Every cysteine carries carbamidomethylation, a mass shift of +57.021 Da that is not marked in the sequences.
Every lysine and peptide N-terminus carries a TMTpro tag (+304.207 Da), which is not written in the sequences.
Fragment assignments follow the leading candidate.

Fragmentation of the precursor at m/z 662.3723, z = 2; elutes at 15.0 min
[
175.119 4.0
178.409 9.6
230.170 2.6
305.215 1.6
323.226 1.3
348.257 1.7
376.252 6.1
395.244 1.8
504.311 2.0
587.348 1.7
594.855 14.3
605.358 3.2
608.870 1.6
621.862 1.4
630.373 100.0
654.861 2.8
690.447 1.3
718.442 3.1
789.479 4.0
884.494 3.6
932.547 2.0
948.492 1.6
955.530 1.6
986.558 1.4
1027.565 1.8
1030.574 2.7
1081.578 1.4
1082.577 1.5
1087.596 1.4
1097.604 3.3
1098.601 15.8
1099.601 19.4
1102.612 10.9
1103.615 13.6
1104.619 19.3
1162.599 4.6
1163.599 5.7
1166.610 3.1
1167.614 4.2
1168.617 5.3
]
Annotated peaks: 175.119 (y1) | 305.215 (intact tag) | 348.257 (a1) | 376.252 (b1) | 504.311 (b2) | 587.348 (b3-H2O) | 605.358 (b3) | 630.373 (parent-CH4SO++) | 690.447 (a4) | 718.442 (b4) | 789.479 (b5) | 884.494 (y8-CH4SO) | 948.492 (y8) | 986.558 (b7-CH4SO)
Leading candidate: AQTLAM[+15.9949]NVR
Certainty: probable, 90%
Runners-up: none close
Modifications: oxidation on M6
Molecular formula: C49[13C]7H99N15[15N]2O17S
Calculated mass: 1322.7301 Da
Precursor error: -0.0 ppm
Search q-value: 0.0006
Protein match: MHC class I polypeptide-related sequence A (MICA, Q29983)
Position in protein: 158-166
Organism: Homo sapiens
Observed mass: 1322.730 Da

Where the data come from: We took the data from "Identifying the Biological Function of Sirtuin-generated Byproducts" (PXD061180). Organism: Homo sapiens. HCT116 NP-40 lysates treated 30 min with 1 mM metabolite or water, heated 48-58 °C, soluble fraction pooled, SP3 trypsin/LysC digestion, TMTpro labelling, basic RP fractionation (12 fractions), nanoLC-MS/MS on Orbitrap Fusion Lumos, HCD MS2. Conditions of this sample: strain: HCT116; material: cell lysate; extract: soluble fraction after 48-58 °C heat gradient; multiplexed treatments: water control, O-acetyl-ADP-ribose, ADP-ribose, nicotinamide, NAD, AMP (1 mM each). The digest was prepared with trypsin. The fragmentation method was HCD, and the measurements were made on Orbitrap Fusion Lumos.